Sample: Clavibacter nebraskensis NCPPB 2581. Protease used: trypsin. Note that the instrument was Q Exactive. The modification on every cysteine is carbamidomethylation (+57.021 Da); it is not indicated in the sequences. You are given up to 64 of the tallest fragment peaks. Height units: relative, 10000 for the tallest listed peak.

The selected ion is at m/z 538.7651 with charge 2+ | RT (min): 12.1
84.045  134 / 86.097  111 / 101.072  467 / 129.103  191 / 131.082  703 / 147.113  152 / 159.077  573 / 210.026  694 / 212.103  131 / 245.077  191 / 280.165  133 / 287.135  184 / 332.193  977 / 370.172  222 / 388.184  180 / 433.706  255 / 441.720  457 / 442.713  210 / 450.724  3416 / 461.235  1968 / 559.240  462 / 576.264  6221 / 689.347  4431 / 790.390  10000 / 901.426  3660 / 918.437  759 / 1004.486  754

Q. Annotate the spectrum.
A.
imm(E-18)	84.05
imm(L/I)	86.10
imm(Q)	101.07
y1-18	129.10
a2	131.08
y1	147.11
b2	159.08
internal DE	245.08
b3	287.14
y3	332.19
b4-18	370.17
b4	388.18
y8-18(2+)	450.72
y4	461.24
y5-17	559.24
y5	576.26
y6	689.35
y7	790.39
y8-17	901.43

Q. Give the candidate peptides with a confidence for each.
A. SAQTIDEGQK (99%)

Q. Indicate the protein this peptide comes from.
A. Cytochrome bc1 complex cytochrome c subunit (qcrC, A0AAI8ZIN2), residues 50 to 59.